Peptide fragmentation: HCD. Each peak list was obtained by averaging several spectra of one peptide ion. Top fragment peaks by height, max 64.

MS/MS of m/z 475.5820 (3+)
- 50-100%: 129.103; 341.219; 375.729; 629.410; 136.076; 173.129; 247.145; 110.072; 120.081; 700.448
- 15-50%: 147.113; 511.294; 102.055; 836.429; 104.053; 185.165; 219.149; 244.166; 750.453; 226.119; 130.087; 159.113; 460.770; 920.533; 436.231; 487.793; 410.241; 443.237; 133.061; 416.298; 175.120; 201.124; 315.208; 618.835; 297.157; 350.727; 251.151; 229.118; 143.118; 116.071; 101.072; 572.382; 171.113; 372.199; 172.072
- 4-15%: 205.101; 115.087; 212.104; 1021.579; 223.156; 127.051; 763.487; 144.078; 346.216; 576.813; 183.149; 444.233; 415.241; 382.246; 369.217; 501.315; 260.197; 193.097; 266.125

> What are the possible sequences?
NGTMTGYAGGVLRK 99%

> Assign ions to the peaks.
y1 = 147.113 | y3 = 416.298 | y6 = 629.410 | y6++ = 315.208 | y7 = 700.448 | y7++ = 350.727 | y9 = 920.533 | y9++ = 460.770 | y10 = 1021.579 | y10++ = 511.294 | y11++ = 576.813 | b2 = 172.072 | y1-H2O = 129.103 | y1-NH3 = 130.087 | a2 = 144.078 | imm. M = 104.053 | imm. Y = 136.076